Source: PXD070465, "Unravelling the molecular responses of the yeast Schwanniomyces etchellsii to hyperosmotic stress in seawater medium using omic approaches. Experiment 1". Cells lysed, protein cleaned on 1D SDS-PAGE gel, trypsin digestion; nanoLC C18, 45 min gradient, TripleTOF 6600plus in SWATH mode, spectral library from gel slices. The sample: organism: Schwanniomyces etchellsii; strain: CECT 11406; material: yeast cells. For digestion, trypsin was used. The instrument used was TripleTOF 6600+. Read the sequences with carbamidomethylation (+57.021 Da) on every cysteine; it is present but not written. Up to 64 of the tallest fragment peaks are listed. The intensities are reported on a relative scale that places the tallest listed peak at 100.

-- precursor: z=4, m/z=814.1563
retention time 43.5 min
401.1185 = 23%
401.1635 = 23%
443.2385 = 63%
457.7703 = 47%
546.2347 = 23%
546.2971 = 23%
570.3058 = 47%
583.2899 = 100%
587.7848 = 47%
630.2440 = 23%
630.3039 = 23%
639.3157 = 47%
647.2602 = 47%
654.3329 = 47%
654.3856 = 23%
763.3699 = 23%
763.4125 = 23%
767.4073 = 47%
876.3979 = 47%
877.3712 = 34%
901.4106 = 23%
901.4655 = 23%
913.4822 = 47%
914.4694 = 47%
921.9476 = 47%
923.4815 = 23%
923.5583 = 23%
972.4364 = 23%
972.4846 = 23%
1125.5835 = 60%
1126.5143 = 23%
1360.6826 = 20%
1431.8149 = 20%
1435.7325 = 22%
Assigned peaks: 583.29 y5, 1125.58 y10, 647.26 b6, 654.33 y6, 767.41 y7, 921.95 y17(2+)
Potential peptides:
1. FGDPETQTVLPLLSDDTDLAQVMLAAAEHR [low]